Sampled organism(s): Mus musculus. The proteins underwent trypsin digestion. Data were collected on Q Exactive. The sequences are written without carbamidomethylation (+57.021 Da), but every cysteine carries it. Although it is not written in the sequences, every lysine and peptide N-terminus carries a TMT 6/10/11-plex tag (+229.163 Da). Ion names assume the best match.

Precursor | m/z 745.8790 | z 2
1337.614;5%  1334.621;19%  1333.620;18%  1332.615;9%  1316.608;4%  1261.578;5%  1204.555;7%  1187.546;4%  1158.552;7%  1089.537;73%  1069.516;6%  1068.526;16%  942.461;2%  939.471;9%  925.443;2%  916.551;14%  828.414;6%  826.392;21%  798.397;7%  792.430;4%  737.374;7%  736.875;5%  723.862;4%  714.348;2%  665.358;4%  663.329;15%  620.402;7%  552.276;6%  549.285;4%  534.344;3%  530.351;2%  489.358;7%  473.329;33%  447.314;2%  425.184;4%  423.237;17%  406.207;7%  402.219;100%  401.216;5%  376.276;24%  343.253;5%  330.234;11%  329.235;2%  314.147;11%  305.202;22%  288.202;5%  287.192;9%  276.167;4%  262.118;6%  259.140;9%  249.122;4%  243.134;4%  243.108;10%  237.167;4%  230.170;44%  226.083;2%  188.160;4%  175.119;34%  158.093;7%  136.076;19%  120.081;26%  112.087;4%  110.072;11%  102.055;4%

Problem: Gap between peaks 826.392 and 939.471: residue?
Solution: A residue mass of 113.084, that of leucine or isoleucine (L/I), matches the observed gap of 113.079.

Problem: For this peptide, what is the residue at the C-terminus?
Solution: Arginine (R)

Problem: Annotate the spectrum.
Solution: y1 175.119 | y2 276.167 | y3 423.237 | y4 552.276 | y5 665.358 | y6 828.414 | y7 942.461 | y8 1089.537 | y9 1204.555 | b1 287.192 | b2 402.219 | b3 549.285 | b4 663.329 | b5 826.392 | b6 939.471 | b7 1068.526 | y1-NH3 158.093 | y2-NH3 259.140 | y3-NH3 406.207 | y7-NH3 925.443 | y9-NH3 1187.546 | a5 798.397 | p-H2O++ 736.875 | p-NH3++ 737.374 | internal IE 243.134 | internal FT 249.122 | internal FN 262.118 | internal FNY 425.184 | imm E 102.055 | imm R-NH3 112.087 | imm F 120.081 | imm Y 136.076 | whole tag 230.170

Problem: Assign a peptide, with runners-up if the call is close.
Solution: GN[Deamidated]FNYIEFTR
P(correct): 0.99
Other candidates: none in contention

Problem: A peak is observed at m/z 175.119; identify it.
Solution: m/z 175.119, ion y1, the last residue (R), charge 1+.

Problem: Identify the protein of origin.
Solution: Myosin regulatory light chain 12B (Myl12b, Q3THE2), residues 152 to 161; the same sequence is also encoded elsewhere (other genes: 3).

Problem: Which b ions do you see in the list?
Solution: b1, b2, b3, b4, b5, b6 and b7.